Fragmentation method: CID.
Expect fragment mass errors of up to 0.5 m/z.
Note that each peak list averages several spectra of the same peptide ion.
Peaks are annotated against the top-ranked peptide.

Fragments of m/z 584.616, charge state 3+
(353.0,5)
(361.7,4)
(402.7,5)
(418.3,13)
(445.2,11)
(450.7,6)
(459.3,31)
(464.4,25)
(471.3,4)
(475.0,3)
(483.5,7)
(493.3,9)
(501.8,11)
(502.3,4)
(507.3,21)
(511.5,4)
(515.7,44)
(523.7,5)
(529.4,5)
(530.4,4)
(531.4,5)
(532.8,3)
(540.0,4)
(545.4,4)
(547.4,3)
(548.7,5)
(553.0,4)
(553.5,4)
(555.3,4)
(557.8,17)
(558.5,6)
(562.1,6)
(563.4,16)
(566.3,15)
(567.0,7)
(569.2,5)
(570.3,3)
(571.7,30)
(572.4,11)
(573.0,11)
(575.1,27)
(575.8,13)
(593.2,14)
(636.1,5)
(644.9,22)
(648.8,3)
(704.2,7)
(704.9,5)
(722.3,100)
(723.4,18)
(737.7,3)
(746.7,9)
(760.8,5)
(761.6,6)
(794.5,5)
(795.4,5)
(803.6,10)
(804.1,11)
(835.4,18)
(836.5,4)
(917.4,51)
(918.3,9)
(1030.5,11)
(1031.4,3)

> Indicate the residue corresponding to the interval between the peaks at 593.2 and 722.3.
It works out to 129.1, which fits glutamate (E) (residue mass 129.0).

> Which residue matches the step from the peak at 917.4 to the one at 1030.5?
Gap: 113.1 | Match: leucine or isoleucine (L/I) | Residue mass: 113.1

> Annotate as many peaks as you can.
y(5) = 593.2, y(6) = 722.3, y(6)^2 = 361.7, y(7) = 835.4, y(7)^2 = 418.3, b(6)^2 = 402.7, b(7) = 917.4, b(7)^2 = 459.3, b(8) = 1030.5, b(8)^2 = 515.7, b(10)^2 = 644.9, b(13)^2 = 803.6, b(9)-NH3^2 or b(9)-H2O^2 = 571.7, b(12)^2 or y(12)^2 = 746.7, y(6) isotope = 723.4, y(7) isotope = 836.5, b(7) isotope = 918.3, b(8) isotope = 1031.4

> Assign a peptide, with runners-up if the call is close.
M[Oxidation]IEHYNLLEEGM[Oxidation]IK [99%]